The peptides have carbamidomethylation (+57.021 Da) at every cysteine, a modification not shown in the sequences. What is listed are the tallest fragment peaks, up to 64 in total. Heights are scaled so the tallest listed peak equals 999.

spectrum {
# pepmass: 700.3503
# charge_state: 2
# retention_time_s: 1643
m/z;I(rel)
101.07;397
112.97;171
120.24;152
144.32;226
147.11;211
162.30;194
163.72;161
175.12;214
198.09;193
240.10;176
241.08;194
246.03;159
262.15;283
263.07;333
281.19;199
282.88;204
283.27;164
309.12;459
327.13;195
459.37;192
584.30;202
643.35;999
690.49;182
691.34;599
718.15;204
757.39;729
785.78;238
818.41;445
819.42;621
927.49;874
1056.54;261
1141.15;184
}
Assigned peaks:
ion	m/z
y1	175.12
y2	262.15
y6	643.35
y7	757.39
y9	927.49
y10	1056.54
b2-18	198.09
b3-17	327.13
a1	101.07
precursor-18^2	691.34
Rank 1: QSQEGLNPNAVSR
Estimated probability: 99%
Elemental formula: C56H94N20O22
Monoisotopic mass: 1398.6852 Da
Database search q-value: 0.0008
Precursor neutral mass: 1398.686 Da
Order not shown by the fragments: Q1-Q3, G5-L6, P8-V11

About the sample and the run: Species: Sparus aurata. Recorded for this sample: material: skin mucus; treatment: hypoxia. The digestion used trypsin. What were the spectra measured on? Q Exactive.